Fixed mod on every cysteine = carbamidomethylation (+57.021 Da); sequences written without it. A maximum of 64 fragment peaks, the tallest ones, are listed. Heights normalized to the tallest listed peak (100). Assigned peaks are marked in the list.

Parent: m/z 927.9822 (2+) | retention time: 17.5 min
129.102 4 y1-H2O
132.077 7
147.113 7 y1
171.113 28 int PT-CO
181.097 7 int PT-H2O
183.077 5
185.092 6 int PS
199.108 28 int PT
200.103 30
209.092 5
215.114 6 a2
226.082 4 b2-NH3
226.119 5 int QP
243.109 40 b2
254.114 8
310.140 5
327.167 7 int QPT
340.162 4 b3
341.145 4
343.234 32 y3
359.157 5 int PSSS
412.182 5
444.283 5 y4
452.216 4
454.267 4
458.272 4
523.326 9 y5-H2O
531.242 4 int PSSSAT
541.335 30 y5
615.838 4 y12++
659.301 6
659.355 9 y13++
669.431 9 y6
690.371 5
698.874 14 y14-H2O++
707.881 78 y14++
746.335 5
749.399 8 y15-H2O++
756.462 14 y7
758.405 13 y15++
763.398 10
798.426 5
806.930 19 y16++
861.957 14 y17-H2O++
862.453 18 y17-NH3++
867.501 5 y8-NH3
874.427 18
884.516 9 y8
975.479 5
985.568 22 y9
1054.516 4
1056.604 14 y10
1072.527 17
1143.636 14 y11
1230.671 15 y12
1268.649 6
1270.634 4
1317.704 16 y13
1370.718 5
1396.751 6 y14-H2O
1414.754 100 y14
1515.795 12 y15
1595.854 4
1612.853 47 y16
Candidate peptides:
- [Carbamyl]-AQPTPSSSATQSKPTPVK [0.99]
Modified residues: carbamylation on the N-terminus
Chemical formula: C78H131N23O29
Error: +0.8 ppm
Bond coverage: 15 of 17
Protein match: WD repeat-containing protein 5 (WDR5, P61964)
Location: 15-32
Neutral mass: 1853.950 Da
Residues the ladder does not order: A1-Q2, P16-V17

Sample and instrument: Derived from Homo sapiens. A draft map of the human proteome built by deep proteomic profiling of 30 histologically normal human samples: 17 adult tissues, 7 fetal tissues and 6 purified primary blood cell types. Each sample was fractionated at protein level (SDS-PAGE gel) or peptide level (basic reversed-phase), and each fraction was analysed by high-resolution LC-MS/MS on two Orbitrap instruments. Recorded for this sample: clinical group: histologically normal; time: adult; material: CD4+ T cells; extract: basic reversed-phase peptide fractionation; method: basic reversed-phase fractionation, LTQ Orbitrap Elite; fraction: 12. The proteins underwent trypsin digestion. For these spectra the fragmentation method was HCD.